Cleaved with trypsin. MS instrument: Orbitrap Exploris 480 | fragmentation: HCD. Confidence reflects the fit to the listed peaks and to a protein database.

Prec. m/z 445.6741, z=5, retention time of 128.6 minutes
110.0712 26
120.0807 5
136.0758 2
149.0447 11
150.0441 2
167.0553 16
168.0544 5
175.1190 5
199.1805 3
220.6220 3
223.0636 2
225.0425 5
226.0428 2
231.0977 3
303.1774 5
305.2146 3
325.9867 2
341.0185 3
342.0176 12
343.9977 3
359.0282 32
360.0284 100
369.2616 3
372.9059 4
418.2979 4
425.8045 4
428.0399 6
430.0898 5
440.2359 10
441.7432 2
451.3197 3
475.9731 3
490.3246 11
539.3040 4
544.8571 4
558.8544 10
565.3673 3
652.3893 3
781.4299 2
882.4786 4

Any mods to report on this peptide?
Affirmative: a TMTpro tag on the N-terminus and a TMTpro tag on K1.

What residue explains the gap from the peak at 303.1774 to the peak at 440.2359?
The spacing comes out at 137.0585. That corresponds to histidine (H), residue mass 137.0589.

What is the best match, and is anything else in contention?
* (tmtpro)-K(tmtpro)LEHLITELVHQR	0.99

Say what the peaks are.
110.0712  imm H
175.1190  y1
220.6220  y3^2
303.1774  y2
305.2146  intact tag
369.2616  b1^2
372.9059  b4^3
425.8045  b2^2
440.2359  y3
441.7432  y7^2
490.3246  b3^2
539.3040  y4
558.8544  b4^2
652.3893  y5
781.4299  y6
882.4786  y7